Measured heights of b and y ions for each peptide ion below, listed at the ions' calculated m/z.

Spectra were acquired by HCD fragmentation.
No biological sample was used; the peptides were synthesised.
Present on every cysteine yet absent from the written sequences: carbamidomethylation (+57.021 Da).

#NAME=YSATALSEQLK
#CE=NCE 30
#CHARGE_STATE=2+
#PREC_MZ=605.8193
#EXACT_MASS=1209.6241
Ion m/z|Relative|annotation
147.113|100|y1
251.103|549|b2
260.197|70|y2
322.140|70|b3
388.255|120|y3
423.187|100|b4
494.225|70|b5
517.298|180|y4
604.330|819|y5
717.414|899|y6
788.451|919|y7
889.499|909|y8
960.536|999|y9
1047.568|599|y10
$$$$

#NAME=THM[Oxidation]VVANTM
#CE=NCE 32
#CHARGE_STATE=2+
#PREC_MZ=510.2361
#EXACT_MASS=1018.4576
Ion m/z|Relative|annotation
150.058|809|y1
239.114|969|b2
251.106|699|y2
292.647|90|b5²⁺
328.165|60|b6²⁺
386.149|569|b3
435.711|110|b8²⁺
485.218|909|b4
535.254|150|y5
584.286|999|b5
655.323|619|b6
769.366|549|b7
870.414|120|b8
$$$$

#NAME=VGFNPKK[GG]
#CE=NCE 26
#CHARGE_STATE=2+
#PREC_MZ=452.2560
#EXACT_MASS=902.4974
Ion m/z|Relative|annotation
157.097|230|b2
261.156|150|y1
304.166|110|b3
374.211|150|y5²⁺
389.251|140|y2
402.722|180|y6²⁺
418.208|110|b4
486.303|969|y3
600.346|480|y4
747.415|519|y5
804.436|999|y6
$$$$

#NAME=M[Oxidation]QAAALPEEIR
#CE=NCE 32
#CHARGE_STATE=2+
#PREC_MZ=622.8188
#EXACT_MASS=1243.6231
Ion m/z|Relative|annotation
175.119|110|y1
276.101|539|b2
288.203|200|y2
322.174|30|y5²⁺
347.138|490|b3
378.716|10|y6²⁺
417.246|70|y3
418.175|140|b4
489.213|90|b5
546.288|20|y4
602.297|30|b6
643.341|999|y5
756.425|380|y6
827.462|589|y7
898.499|839|y8
969.536|869|y9
1097.595|60|y10
$$$$

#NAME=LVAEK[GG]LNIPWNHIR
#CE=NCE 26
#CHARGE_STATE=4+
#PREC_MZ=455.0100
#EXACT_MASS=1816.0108
Ion m/z|Relative|annotation
175.119|30|y1
213.160|210|b2
270.156|20|y4²⁺
274.817|20|y6³⁺
284.197|20|b3
288.203|20|y2
363.196|20|y5²⁺
411.722|999|y6²⁺
413.239|20|b4
425.262|50|y3
441.756|20|b7²⁺
468.264|100|y7²⁺
468.933|60|y10³⁺
511.948|40|y11³⁺
525.286|90|y8²⁺
535.627|569|y12³⁺
539.305|140|y4
568.650|130|y13³⁺
581.828|120|y9²⁺
655.377|30|b5
702.897|140|y10²⁺
725.384|130|y5
767.418|50|y11²⁺
802.936|30|y12²⁺
822.437|430|y6
882.504|50|b7
$$$$

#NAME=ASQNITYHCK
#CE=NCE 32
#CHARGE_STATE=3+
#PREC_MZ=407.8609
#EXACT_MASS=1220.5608
Ion m/z|Relative|annotation
147.113|110|y1
159.076|250|b2
222.605|40|y3²⁺
304.136|70|y4²⁺
307.143|899|y2
354.660|150|y5²⁺
401.178|60|b4
411.202|60|y6²⁺
444.202|849|y3
468.224|50|y7²⁺
575.769|30|y9²⁺
607.266|440|y4
708.313|999|y5
821.397|210|y6
935.440|270|y7
$$$$

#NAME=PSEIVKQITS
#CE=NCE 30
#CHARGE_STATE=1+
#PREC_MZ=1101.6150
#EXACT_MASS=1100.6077
Ion m/z|Relative|annotation
185.092|60|b2
314.135|559|b3
427.219|999|b4
448.240|40|y4
526.287|719|b5
576.335|490|y5
654.382|300|b6
675.404|150|y6
782.441|719|b7
788.488|30|y7
895.525|719|b8
996.572|210|b9
$$$$

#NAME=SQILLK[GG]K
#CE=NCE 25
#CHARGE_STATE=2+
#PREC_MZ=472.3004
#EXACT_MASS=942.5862
Ion m/z|Relative|annotation
216.098|999|b2
329.182|260|b3
364.755|30|y5²⁺
389.251|160|y2
428.784|10|y6²⁺
442.266|60|b4
502.335|280|y3
555.350|30|b5
615.419|579|y4
728.503|809|y5
$$$$